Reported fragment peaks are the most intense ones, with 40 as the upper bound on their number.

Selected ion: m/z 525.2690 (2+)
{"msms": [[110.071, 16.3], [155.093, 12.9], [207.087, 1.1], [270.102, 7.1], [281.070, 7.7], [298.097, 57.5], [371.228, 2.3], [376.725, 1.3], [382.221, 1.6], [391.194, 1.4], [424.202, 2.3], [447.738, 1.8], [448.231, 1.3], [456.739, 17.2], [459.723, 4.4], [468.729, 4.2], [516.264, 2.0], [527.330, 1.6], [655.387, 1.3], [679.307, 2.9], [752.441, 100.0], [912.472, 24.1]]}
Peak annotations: y4+ (371.228) | y5+ +R (527.330) | y6+ +Q (655.387) | y7+ +P (752.441) | y7++ (376.725) | y8+ +C[Carbamidomethyl] (912.472) | y8++ (456.739) | b2+ +HC[Carbamidomethyl] (298.097) | b5+ +PQR (679.307) | b7++ +PA (424.202) | b8++ +A (459.723) | y8-NH3++ (448.231) | a2+ (270.102) | prec-H2O++ (516.264) | internal PQR (382.221) | Imm-H (110.071)
Putative peptide: HC[Carbamidomethyl]PQRPAAL
Confidence: 99%
Modifications: carbamidomethylation on C2; Molecular formula: C44H72N16O12S; Monoisotopic mass: 1048.5236 Da; Intensity explained: 89%; Bond coverage: 7 of 8; Measured neutral mass: 1048.523 Da

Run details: Experimental condition: run type: standard. The data were collected using HCD fragmentation. Source: synthetic peptides.